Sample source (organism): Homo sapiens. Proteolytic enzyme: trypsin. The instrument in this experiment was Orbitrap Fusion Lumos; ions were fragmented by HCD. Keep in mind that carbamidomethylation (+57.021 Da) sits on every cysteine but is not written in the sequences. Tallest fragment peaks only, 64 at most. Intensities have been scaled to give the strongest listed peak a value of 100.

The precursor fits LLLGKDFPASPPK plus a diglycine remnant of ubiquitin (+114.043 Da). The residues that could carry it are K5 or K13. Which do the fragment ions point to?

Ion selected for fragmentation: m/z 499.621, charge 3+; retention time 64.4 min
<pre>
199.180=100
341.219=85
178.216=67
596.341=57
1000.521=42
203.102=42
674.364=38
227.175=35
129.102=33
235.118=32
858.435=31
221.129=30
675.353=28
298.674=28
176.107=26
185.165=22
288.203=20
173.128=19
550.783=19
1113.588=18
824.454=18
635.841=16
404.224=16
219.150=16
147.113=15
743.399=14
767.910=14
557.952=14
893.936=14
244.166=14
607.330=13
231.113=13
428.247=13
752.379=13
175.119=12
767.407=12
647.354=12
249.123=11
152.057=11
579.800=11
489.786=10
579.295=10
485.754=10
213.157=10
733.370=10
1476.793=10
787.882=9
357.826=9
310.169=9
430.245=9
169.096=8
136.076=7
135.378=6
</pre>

The modification must be on K5, not on K13, to fit y3 at 341.219, y6 at 596.341 and y8 at 858.435. The peptide is LLLGK[GG]DFPASPPK; the site is K5.

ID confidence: 99%
Ions assigned: 129.102: y1-H2O; 147.113: y1; 199.180: a2; 227.175: b2; 244.166: y2; 298.674: y6++; 341.219: y3; 428.247: y4; 550.783: y9++; 579.295: y10++; 579.800: y10++ isotope; 596.341: y6; 635.841: y11++; 743.399: y7; 858.435: y8